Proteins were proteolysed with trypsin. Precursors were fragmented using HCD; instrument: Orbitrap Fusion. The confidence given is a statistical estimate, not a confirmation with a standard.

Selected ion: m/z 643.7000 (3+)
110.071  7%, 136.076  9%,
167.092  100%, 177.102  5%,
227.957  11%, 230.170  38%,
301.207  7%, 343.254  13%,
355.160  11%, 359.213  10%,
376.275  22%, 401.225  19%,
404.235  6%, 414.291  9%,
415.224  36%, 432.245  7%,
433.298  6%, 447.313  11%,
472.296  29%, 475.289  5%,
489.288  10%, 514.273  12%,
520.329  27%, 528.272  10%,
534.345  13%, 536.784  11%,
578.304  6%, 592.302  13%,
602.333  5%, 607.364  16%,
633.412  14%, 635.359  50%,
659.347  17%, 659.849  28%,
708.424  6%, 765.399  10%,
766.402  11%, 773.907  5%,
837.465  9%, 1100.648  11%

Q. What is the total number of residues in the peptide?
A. 12 residues.

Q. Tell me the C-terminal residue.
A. Lysine (K).

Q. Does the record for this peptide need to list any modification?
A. Yes. Modification entry: a TMT 6/10/11-plex tag on the N-terminus, carbamidomethylation on H4 and a TMT 6/10/11-plex tag on K12.

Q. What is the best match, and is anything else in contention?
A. [TMT6plex]-ELYH[Carbamidomethyl]PEQLISGK[TMT6plex]
Conf.: 90%
Competing matches: none found

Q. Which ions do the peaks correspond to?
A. {"y1": 376.275, "y2": 433.298, "y3": 520.329, "y4": 633.412, "y8": 1100.648, "y9^3": 432.245, "b1": 359.213, "b2": 472.296, "b3": 635.359, "b4^2": 415.224, "b6^2": 528.272, "b7^2": 592.302, "a3": 607.364, "int PEQ": 355.160, "H immonium": 110.071, "Y immonium": 136.076, "cleaved tag": 230.170}